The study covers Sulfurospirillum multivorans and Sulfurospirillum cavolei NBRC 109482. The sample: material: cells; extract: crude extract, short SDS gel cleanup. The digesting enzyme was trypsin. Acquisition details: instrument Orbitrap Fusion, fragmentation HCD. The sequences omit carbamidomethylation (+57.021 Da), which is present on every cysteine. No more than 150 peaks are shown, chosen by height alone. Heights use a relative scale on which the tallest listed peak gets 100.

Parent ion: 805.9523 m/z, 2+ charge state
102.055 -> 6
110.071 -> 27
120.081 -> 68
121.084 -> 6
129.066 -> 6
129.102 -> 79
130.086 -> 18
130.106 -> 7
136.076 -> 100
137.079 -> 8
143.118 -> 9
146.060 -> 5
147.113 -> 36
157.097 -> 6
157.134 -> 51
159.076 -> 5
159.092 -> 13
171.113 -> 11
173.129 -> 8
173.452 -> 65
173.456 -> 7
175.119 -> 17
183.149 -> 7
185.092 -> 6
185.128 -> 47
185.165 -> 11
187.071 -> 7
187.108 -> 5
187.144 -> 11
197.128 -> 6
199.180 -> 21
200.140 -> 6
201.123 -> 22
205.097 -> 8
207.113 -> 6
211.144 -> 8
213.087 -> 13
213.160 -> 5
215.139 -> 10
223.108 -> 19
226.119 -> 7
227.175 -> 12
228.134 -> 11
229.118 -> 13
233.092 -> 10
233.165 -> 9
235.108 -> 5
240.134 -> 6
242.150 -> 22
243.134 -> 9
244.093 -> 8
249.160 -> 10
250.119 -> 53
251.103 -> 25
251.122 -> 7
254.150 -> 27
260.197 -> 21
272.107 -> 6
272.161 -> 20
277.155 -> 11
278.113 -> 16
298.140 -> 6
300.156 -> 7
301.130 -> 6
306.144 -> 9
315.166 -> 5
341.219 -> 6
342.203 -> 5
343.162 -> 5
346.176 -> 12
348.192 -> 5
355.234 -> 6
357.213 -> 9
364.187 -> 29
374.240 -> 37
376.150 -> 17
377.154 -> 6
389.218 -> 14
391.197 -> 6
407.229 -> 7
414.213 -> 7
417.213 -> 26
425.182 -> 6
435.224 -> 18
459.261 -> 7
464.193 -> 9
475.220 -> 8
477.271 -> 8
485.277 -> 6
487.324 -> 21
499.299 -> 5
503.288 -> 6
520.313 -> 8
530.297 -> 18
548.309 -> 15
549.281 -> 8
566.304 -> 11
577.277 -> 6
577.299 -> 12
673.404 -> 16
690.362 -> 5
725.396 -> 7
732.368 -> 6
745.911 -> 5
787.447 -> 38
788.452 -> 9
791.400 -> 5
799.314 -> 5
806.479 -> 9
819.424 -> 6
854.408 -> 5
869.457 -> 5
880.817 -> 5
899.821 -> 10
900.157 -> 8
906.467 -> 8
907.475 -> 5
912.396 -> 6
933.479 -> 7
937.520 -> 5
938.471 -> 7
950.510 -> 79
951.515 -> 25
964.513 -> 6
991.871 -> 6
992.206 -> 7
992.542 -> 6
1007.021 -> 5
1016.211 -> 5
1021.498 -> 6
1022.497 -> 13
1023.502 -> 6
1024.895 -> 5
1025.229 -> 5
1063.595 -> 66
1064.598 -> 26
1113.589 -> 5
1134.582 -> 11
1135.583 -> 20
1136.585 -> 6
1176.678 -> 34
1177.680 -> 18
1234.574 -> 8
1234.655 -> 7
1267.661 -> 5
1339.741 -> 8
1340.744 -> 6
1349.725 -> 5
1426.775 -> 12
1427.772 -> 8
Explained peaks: 147.11 is y1; 260.20 is y2; 374.24 is y3; 487.32 is y4; 673.40 is y5; 787.45 is y6; 950.51 is y7; 1063.60 is y8; 1176.68 is y9; 1339.74 is y10; 1426.78 is y11; 185.13 is b2; 272.16 is b3; 435.22 is b4; 548.31 is b5; 129.10 is y1-H2O; 130.09 is y1-NH3; 357.21 is y3-NH3; 933.48 is y7-NH3; 254.15 is b3-H2O; 417.21 is b4-H2O; 530.30 is b5-H2O; 157.13 is a2; 407.23 is a4; 520.31 is a5; 173.13 is LS-CO internal; 199.18 is LL-CO internal; 200.14 is IN-CO internal; 201.12 is LS internal; 223.11 is SY-CO internal; 227.18 is LL internal; 228.13 is IN internal; 233.09 is SY-H2O internal; 249.16 is YL-CO internal; 250.12 is YN-CO internal; 251.10 is SY internal; 277.16 is YL internal; 278.11 is YN internal; 301.13 is NW internal; 341.22 is INL internal; 346.18 is LSY-H2O internal; 364.19 is LSY internal; 391.20 is LYN internal; 414.21 is NWI internal; 464.19 is YNW internal; 477.27 is LSYL internal; 577.28 is LYNW internal; 136.08 is imm. Y; 159.09 is imm. W; 130.11 is y1-H2O+i; 137.08 is imm. Y+i; 251.12 is YN-CO internal+i; 788.45 is y6+i; 951.52 is y7+i; 1064.60 is y8+i; 1177.68 is y9+i; 1340.74 is y10+i; 1427.77 is y11+i
Hits:
* ALSYLLYNWINLK, probability 0.99
Modifications: none
Share of listed intensity explained: 60%
Bonds covered: 11 of 12
Protein: RNA-binding domain-containing protein (SMUL_1975, A0AA86E035)
Organism: Sulfurospirillum multivorans
Precursor neutral mass: 1609.890 Da
Residues whose order the peaks leave open: A1-L2